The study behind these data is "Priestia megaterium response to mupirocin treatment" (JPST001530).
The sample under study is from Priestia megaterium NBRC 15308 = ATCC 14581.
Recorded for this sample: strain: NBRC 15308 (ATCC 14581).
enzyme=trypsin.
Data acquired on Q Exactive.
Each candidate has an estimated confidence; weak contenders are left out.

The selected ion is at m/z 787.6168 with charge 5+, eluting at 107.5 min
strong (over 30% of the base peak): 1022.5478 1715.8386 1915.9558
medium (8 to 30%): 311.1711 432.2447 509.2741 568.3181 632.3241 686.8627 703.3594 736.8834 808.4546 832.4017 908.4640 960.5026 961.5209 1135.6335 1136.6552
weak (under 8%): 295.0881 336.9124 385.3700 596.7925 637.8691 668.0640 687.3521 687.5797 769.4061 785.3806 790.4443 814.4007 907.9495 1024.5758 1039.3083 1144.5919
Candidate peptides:
* VPTPNVSLVDLVAELDKEVTVEDVNNALKEAAEGDLK - 0.90
Mods: none | Chemical formula: C171H285N43O62 | Theoretical neutral mass: 3933.0470 Da | Precursor error: +0.2 ppm | Intensity explained: 71% | Taxon: Priestia megaterium | Neutral mass: 3933.048 Da | Residues the ladder does not order: V1-N5, V6-L8, V9-D10, V12-V19, E22-V24, N25-L28, A32-E33, G34-K37
Identified fragments: 1022.5478 (b10+); 1715.8386 (y16+); 1915.9558 (y18+); 960.5026 (y9+); 808.4546 (b8+); 703.3594 (y7+); 1135.6335 (b11+); 509.2741 (b5+); 832.4017 (y8+); 311.1711 (int(PNV)); 432.2447 (y4+); 632.3241 (y6+); 686.8627 (y13++); 907.9495 (y17++); 814.4007 (y8-H2O+); 790.4443 (b8-H2O+)